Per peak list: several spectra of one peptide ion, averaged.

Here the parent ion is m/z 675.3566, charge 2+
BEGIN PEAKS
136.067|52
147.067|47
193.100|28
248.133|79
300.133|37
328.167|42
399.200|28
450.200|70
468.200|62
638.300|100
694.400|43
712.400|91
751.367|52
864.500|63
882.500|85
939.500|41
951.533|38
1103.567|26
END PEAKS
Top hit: VNNASLIGLGYTQ, probability 99%
Modified residues: none
Backbone bonds with an ion: 7 of 12
Organism: Rattus norvegicus
Order taken from the database: V1-N3, G8-L9, T12-Q13
Marked peaks: y2 = 248.133, int. NNA = 300.133, b3 = 328.167, b4 = 399.200, y4-H2O = 450.200, y4 = 468.200, y6 = 638.300, b7-H2O = 694.400, b7 = 712.400, y8 = 864.500, b9 = 882.500, b10 = 939.500, y9 = 951.533

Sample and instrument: Source species: Rattus norvegicus. Which fragmentation method? CID.